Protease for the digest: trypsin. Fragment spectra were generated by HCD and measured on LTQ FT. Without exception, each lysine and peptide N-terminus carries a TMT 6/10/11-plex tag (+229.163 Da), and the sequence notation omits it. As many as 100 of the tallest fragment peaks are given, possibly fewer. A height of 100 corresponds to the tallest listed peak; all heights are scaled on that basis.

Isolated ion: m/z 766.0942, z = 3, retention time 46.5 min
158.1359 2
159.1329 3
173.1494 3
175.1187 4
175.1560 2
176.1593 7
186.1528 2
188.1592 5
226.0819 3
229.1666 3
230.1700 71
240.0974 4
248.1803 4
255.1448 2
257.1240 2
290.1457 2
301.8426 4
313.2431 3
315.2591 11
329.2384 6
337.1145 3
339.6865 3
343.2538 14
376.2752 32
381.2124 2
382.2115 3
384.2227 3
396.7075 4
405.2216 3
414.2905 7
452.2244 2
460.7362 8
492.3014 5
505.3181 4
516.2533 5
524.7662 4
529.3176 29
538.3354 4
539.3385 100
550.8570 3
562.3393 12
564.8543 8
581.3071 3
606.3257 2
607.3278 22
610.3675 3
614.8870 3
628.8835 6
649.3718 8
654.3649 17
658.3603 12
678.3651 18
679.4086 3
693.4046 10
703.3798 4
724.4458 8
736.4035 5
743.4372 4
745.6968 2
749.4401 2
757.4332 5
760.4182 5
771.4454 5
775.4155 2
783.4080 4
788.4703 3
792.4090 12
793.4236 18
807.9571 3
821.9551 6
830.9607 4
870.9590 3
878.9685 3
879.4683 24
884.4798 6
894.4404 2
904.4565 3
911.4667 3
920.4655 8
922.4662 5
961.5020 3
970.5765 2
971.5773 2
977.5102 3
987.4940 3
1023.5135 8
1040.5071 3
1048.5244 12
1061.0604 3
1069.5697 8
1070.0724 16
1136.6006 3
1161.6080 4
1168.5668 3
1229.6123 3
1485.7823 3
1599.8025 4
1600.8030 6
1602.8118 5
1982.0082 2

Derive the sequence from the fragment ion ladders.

Since the precursor at m/z 766.0942 has charge 3+, its neutral mass is 2295.261 Da.

We read the y series from the C-terminus, starting from water plus a proton (19.018):
y1 376.2752: +357.2574 = K(+229.16)
y2 539.3385: +163.0633 = Y
y3 654.3649: +115.0264 = maybe D
y4 783.4080: +129.0431 = E
y5 911.4667: +128.0587 = Q
y6 1040.5071: +129.0404 = E
y7 1168.5668: +128.0597 = Q
Step from the final y ion to the whole peptide (MH+): 1127.70 = a stretch of undetermined residues

Beginning at a proton (1.007), read the b ions from the N-terminus:
b1 343.2538: +342.2465 = L/I with the terminal +229.16
b2 414.2905: +71.0367 = A
b3 529.3176: +115.0271 = D
b4 658.3603: +129.0427 = E
b5 771.4454: +113.0851 = L/I

Joining the ladders at b 771.4454 and y 1168.5668: 357.26 = K(+229.16)

Sequence with mass gaps: LADELKQEQE{115.0264}YK. I and L are not distinguished.

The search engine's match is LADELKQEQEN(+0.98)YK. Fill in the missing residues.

115.0264: N(+0.98), 115.027 by calculation
Total: 2295.257 Da calculated, 2295.261 Da from the precursor.

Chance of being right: 0.99
Peak assignments:
mz,ion
376.2752,y1
539.3385,y2
654.3649,y3
783.4080,y4
911.4667,y5
1040.5071,y6
1168.5668,y7
884.4798,y10^2
977.5102,y12^2
343.2538,b1
414.2905,b2
529.3176,b3
658.3603,b4
771.4454,b5
564.8543,b6^2
628.8835,b7^2
693.4046,b8^2
757.4332,b9^2
821.9551,b10^2
879.4683,b11^2
894.4404,y5-NH3
870.9590,b11-NH3^2
315.2591,a1
760.4182,precursor-NH3^3
230.1700,tag ion